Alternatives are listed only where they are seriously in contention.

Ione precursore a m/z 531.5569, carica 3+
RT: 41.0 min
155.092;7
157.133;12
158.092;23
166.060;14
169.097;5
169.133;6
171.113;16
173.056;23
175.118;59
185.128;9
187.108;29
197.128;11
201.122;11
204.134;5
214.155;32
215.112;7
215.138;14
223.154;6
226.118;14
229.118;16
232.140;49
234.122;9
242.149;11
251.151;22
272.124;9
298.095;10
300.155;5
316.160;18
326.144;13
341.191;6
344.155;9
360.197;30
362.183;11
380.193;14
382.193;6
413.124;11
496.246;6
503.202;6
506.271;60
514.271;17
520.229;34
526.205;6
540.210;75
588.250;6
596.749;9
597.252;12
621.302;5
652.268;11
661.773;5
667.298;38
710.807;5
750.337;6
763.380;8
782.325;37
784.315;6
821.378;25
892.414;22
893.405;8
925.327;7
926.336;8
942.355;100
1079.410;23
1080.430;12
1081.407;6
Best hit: GDVEIHC(+57.02)DFC(+57.02)GQR (prob. 0.99)
Theoretical neutral mass: 1591.6508 Da; Mass error: -1.2 ppm; Cleavages seen: 10 of 12; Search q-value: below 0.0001; Species: Cupriavidus metallidurans; Measured neutral mass: 1591.649 Da; Residues whose order the peaks leave open: G1-D2, G11-Q12
Fragment assignments:
158.092 → y1-NH3
173.056 → b2
175.118 → y1
201.122 → internal VE-CO
223.154 → internal IH-CO
229.118 → internal VE
251.151 → internal IH
272.124 → b3
298.095 → internal HC(+57.02)
360.197 → y3
362.183 → internal EIH-H2O
380.193 → internal EIH
413.124 → internal HC(+57.02)D
503.202 → y4-NH3
520.229 → y4
526.205 → internal IHC(+57.02)D
540.210 → y8 2+
596.749 → y9 2+
597.252 → y9 2+ M+1
652.268 → y10-H2O 2+
667.298 → y5
710.807 → y11 2+
782.325 → y6
925.327 → y7-NH3
926.336 → y7-NH3 M+1
942.355 → y7
1079.410 → y8

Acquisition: The sample comes from Cupriavidus metallidurans CH34. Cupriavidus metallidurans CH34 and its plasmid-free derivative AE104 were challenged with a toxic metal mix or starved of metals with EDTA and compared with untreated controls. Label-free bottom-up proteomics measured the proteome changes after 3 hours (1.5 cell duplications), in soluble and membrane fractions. The sample: medium: Tris-buffered mineral salt medium with sodium gluconate. The protein sample was treated with trypsin for digestion. Acquisition: HCD on Orbitrap Exploris 480.